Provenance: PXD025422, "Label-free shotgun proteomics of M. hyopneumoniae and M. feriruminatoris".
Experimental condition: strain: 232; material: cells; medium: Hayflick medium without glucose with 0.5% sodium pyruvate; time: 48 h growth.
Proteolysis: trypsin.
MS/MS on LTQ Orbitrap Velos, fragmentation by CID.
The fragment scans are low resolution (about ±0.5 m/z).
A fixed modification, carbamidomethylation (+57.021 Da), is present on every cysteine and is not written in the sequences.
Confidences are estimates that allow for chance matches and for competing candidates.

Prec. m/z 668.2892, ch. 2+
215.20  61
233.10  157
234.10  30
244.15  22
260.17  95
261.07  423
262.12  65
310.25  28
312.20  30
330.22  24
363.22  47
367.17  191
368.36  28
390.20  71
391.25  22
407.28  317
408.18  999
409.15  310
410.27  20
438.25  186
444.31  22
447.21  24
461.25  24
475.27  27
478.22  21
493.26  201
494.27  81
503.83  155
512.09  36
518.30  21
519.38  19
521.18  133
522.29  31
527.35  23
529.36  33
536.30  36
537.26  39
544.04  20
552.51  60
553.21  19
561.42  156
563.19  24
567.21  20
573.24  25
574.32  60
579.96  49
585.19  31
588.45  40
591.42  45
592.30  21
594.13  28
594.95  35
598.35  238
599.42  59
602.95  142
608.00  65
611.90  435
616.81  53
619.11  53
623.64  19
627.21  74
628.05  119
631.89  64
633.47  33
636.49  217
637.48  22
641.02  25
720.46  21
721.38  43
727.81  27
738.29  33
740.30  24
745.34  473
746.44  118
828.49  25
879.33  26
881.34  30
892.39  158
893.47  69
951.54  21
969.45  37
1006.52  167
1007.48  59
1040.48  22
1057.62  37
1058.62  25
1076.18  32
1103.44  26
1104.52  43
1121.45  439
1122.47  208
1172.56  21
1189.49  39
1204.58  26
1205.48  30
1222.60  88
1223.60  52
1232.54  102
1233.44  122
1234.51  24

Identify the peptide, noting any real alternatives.
ITDNM(+15.99)FCAGYK
Reliability: 0.99
Runners-up: none

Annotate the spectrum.
m/z 745.34: y6
m/z 1121.45: y9
m/z 611.90: y10 2+
m/z 598.35: y5
m/z 1122.47: y9 M+1
m/z 367.17: y3
m/z 438.25: y4
m/z 1006.52: y8
m/z 892.39: y7
m/z 561.42: y9 2+
m/z 503.83: y8 2+
m/z 602.95: y10-H2O 2+
m/z 746.44: y6 M+1
m/z 1222.60: y10
m/z 893.47: y7 M+1
m/z 215.20: b2
m/z 574.32: b5-NH3
m/z 599.42: y5 M+1
m/z 1007.48: y8 M+1
m/z 1223.60: y10 M+1
m/z 1104.52: y9-NH3
m/z 721.38: b6-NH3
m/z 1189.49: b10
m/z 969.45: b8
m/z 738.29: b6
m/z 1205.48: y10-NH3
m/z 312.20: b3-H2O
m/z 881.34: b7-NH3
m/z 310.25: y2
m/z 368.36: y3 M+1
m/z 1204.58: y10-H2O
m/z 1103.44: y9-H2O
m/z 573.24: b5-H2O
m/z 330.22: b3
m/z 444.31: b4

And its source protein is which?
Prothrombin (F2, P00735, Bos taurus), residues 547 to 557.

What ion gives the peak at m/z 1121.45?
m/z 1121.45 is assigned as y9, that is, the last 9 residues (DNMFCAGYK), charge 1+.